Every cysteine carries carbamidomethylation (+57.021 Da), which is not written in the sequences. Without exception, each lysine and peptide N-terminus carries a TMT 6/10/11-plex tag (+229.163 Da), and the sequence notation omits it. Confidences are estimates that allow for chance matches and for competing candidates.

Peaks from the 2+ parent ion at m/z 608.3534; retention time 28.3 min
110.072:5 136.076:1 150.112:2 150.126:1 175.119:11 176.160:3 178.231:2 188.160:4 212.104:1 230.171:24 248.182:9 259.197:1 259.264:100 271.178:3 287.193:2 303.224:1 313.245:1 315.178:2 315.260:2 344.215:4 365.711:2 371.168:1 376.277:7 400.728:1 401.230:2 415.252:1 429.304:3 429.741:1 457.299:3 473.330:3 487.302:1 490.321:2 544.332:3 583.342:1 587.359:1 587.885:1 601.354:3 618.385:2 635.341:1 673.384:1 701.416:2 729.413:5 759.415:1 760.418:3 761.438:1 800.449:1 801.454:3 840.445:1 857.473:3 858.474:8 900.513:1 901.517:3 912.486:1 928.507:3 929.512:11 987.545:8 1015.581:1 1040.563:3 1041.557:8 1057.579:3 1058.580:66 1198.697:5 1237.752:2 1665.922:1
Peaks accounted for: 175.119 (y1 +R) | 487.302 (y5) | 759.415 (y8 +SGQ) | 929.512 (y10 +GL) | 287.193 (b1 +G) | 344.215 (b2 +G) | 457.299 (b3 +L) | 544.332 (b4 +S) | 601.354 (b5 +G) | 729.413 (b6 +Q) | 800.449 (b7 +A) | 857.473 (b8 +G) | 928.507 (b9 +A) | 271.178 (y2-NH3) | 912.486 (y10-NH3) | 583.342 (b5-H2O) | 840.445 (b8-NH3) | 259.197 (a1) | 429.304 (a3) | 701.416 (a6) | 900.513 (a9) | 230.171 (whole tag)
Suggested sequence: GGLSGQAGAIR (0.99)
Share of listed intensity explained: 25%
From protein: Small ribosomal subunit protein uS9 (rpsI, P21470)
Measured neutral mass: 1214.692 Da
Order not fixed by the main ion series: none

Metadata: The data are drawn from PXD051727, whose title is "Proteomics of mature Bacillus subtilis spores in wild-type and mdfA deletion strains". Organism: Bacillus subtilis PY79. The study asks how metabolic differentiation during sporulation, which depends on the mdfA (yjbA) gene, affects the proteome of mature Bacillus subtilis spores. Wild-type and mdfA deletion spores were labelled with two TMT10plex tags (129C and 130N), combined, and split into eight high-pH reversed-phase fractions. Experimental condition: strain: PY79; material: mature spores; extract: high pH reversed-phase peptide fraction; fraction: 4. The enzyme used for digestion was trypsin. The spectra were recorded on Orbitrap Fusion.